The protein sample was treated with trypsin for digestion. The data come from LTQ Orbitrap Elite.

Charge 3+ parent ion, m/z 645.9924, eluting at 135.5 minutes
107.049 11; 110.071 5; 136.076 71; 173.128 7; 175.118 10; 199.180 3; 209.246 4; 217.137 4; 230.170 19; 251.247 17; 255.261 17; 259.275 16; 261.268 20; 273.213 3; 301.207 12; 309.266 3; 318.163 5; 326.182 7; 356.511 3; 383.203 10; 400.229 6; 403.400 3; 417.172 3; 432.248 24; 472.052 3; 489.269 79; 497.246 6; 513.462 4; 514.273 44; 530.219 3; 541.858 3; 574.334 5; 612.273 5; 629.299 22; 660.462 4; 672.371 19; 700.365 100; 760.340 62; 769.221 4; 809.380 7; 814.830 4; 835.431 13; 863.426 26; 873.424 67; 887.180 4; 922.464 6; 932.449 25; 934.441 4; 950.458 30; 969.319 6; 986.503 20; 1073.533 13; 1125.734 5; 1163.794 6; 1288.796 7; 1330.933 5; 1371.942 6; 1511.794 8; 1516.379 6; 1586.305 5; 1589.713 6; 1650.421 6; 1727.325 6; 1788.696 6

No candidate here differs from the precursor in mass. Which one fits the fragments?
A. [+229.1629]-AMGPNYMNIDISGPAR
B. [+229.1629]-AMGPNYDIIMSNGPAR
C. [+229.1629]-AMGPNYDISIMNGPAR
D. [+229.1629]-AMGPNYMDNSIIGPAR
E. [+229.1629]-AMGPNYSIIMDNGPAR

E
Tally of matched b and y ions: 8 for A, 9 for B, 9 for C, 8 for D and 14 for E.

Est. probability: 0.99
Ions assigned:
175.118: y1
400.229: y4
514.273: y5
629.299: y6
760.340: y7
873.424: y8
986.503: y9
1073.533: y10
301.207: b1
432.248: b2
489.269: b3
700.365: b5
863.426: b6
950.458: b7
326.182: y3-NH3
383.203: y4-NH3
497.246: y5-NH3
612.273: y6-NH3
809.380: y15-H2O++
932.449: b7-H2O
273.213: a1
672.371: a5
835.431: a6
922.464: a7
136.076: Imm-Y
230.170: whole tag